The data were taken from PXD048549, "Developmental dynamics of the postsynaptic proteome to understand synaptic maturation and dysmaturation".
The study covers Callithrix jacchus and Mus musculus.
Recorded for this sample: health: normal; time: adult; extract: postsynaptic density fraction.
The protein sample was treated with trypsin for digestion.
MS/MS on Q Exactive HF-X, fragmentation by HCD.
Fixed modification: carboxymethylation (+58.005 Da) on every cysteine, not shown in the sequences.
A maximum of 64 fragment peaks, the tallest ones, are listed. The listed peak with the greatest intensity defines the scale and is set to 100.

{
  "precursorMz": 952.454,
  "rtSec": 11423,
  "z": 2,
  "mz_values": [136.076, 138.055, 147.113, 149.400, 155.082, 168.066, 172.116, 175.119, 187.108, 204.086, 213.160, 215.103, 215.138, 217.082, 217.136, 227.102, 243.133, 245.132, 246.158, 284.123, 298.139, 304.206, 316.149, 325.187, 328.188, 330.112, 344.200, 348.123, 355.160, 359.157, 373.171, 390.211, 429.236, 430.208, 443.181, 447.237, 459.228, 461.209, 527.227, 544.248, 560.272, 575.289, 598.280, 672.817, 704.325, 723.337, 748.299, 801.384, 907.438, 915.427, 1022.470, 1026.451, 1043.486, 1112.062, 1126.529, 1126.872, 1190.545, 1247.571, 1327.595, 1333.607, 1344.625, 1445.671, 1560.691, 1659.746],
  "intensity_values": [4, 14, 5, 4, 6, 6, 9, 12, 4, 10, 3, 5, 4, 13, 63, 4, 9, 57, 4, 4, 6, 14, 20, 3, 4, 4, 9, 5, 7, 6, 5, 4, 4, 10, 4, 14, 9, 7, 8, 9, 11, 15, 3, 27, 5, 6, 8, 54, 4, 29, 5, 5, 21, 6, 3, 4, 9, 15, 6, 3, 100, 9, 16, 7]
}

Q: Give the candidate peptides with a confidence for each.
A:
1. MIVDTPGFQNPEQGGSAR (0.99)

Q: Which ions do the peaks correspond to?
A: PG internal 155.082, y1 175.119, VD-CO internal 187.108, IV internal 213.160, VD internal 215.103, DT internal 217.082, a2 217.136, PE internal 227.102, b2 245.132, y2 246.158, VDT-H2O internal 298.139, VDT internal 316.149, IVD internal 328.188, b3 344.200, PEQ internal 355.160, y4 390.211, IVDT internal 429.236, y5-NH3 430.208, y5 447.237, b4 459.228, PGFQN internal 544.248, b5 560.272, y6 575.289, y13++ 672.817, y7 704.325, y14++ 723.337, y8 801.384, y9 915.427, y10-NH3 1026.451, y10 1043.486, y11 1190.545, y12 1247.571, y13-NH3 1327.595, y13 1344.625, y14 1445.671, y15 1560.691, y16 1659.746